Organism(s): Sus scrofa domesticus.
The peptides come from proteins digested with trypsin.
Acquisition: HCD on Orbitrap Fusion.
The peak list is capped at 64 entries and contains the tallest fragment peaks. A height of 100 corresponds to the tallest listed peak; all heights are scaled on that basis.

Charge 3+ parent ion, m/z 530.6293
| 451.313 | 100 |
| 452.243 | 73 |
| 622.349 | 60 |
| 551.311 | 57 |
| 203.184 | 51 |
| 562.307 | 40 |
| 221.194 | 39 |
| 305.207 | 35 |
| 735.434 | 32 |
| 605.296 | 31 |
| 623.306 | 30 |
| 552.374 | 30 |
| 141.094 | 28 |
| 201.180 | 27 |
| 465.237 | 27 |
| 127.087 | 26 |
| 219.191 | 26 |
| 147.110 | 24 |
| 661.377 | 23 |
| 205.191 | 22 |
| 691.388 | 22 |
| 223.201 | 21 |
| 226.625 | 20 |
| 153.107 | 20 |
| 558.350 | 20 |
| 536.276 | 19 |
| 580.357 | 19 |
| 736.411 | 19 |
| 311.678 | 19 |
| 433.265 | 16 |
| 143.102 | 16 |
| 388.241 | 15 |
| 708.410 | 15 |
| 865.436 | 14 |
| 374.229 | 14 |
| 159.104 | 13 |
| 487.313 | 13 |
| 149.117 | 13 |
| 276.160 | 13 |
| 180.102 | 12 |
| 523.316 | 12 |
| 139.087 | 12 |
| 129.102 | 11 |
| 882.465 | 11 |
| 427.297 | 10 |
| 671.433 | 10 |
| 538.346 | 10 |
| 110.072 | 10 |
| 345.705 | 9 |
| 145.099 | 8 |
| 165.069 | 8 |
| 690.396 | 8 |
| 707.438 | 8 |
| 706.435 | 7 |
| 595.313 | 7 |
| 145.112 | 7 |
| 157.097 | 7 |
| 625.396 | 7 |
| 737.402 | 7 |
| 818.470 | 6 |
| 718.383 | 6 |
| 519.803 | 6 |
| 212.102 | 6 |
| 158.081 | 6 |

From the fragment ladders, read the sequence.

Precursor: m/z 530.6293; charge: 3+; neutral mass: 1588.866 Da.

y series, read from the C-terminus, beginning at water plus a proton (19.018):
y1 451.313: +432.295 = K(+304.21)
y2 580.357: +129.044 = E
y3 708.410: +128.053 = Q
Remainder from the last y ion to MH+: 881.46 = a stretch of undetermined residues

b ladder, starting at 1.007 for a proton, read from the N-terminus:
b1 452.243: +451.236 = M(+15.99) with the terminal +304.21
b2 551.311: +99.068 = V
b3 622.349: +71.038 = A
b4 735.434: +113.085 = L/I
b5 882.465: +147.031 = M(+15.99)
Remaining mass between the last b ion and MH+ - H2O: 689.40 = a stretch of undetermined residues

The peptide matched here is [+304.2054]-M[+15.9949]VALM[+15.9949]QEK[+304.2054]; its mass is calculated as 1588.878 Da. Note that the steps do not separate L from I.

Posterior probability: 0.99
Labelled peaks: 451.313 [y1], 580.357 [y2], 708.410 [y3], 452.243 [b1], 551.311 [b2], 622.349 [b3], 735.434 [b4], 882.465 [b5], 690.396 [y3-H2O], 691.388 [y3-NH3], 345.705 [y3-H2O²⁺], 487.313 [b2-CH4SO], 558.350 [b3-CH4SO], 671.433 [b4-CH4SO], 818.470 [b5-CH4SO], 523.316 [a2], 707.438 [a4], 305.207 [intact tag]